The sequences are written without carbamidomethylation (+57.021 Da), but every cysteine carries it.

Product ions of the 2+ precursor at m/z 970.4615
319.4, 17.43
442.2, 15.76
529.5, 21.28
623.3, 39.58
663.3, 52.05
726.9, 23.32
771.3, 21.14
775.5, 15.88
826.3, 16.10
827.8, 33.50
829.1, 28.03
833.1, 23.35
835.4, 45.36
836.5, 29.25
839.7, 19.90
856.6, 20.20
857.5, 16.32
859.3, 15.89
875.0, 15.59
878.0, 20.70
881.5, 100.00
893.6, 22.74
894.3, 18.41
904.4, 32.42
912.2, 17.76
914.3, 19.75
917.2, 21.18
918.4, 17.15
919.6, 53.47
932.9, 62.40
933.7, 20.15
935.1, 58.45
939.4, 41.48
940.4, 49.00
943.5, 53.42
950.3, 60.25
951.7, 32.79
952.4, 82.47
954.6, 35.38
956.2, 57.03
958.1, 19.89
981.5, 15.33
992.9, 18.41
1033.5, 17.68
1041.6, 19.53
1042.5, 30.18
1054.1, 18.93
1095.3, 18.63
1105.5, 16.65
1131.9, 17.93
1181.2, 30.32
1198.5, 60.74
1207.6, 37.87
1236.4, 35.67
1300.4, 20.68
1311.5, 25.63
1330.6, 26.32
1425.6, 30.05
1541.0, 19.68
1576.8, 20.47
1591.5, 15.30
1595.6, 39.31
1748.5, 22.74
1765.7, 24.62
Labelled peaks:
ion	m/z
y6	663.3
y8 +TA	835.4
y11 +DFT	1198.5
y12 +L	1311.5
y13 +N	1425.6
b9	1105.5
b16	1765.7
y8 isotope	836.5
Best match: VTQWNLDFTTASEQGSR
Posterior probability: 99%
Modified residues: none; Elemental formula: C83H126N24O30; Calculated monoisotopic mass: 1938.9072 Da; Share of listed intensity explained: 15%; Bond coverage: 6 of 16; Organism: Ceratopteris richardii; Order not shown by the fragments: V1-W4, D7-T9, T10-A11, S12-S16

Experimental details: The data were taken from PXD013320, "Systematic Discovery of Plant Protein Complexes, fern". The material is from Ceratopteris richardii. Native protein complexes of fern (Ceratopteris richardii) frond extract were separated by size exclusion chromatography to profile co-fractionating proteins. Runs are consecutive fractions of a single separation, with no treatment comparison. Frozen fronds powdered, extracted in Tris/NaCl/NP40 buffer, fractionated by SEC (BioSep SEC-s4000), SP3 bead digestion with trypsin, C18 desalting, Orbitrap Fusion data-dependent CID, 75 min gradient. Sample conditions: run type: fraction series; material: frond extract; extract: native extract, size exclusion chromatography. Proteolysis was carried out with trypsin. Note that the instrument was Orbitrap Fusion. Expect fragment mass errors of up to 0.5 m/z.